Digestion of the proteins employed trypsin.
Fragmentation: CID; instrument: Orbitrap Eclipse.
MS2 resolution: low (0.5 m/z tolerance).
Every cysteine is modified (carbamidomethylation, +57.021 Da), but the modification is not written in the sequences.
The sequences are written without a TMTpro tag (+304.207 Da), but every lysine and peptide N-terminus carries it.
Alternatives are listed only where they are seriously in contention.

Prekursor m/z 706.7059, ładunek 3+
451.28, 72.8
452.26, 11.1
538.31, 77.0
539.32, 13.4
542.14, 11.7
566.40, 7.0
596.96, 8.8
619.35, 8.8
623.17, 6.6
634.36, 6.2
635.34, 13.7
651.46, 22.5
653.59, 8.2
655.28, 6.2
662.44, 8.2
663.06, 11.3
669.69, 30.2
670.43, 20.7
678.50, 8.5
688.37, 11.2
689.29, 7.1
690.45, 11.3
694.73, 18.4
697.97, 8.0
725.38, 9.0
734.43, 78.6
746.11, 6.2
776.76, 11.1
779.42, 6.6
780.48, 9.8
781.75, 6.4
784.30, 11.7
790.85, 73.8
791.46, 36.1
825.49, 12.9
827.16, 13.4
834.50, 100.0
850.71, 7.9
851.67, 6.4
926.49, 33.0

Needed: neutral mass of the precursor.
The m/z less the proton mass (1.00728), all multiplied by 3, is 2117.096 Da.

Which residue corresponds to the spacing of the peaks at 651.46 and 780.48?
Gap 129.02: glutamate (E), residue mass 129.04.

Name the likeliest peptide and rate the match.
NSLCFPEDAEISK
Match confidence: firm

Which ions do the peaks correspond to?
451.28 -> y1, 452.26 -> y1 isotope, 538.31 -> y2, 539.32 -> y2 isotope, 596.96 -> y8^2+, 619.35 -> b3, 651.46 -> y3, 669.69 -> b9^2+, 670.43 -> y9^2+, 725.38 -> b10-H2O^2+, 734.43 -> b10^2+, 779.42 -> b4, 780.48 -> y4, 790.85 -> b11^2+, 825.49 -> b12-H2O^2+, 834.50 -> b12^2+, 850.71 -> y12^2+, 926.49 -> b5

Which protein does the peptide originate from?
Rho-associated protein kinase 2 (ROCK2, O75116), residues 311 to 323.

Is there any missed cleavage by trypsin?
No, none.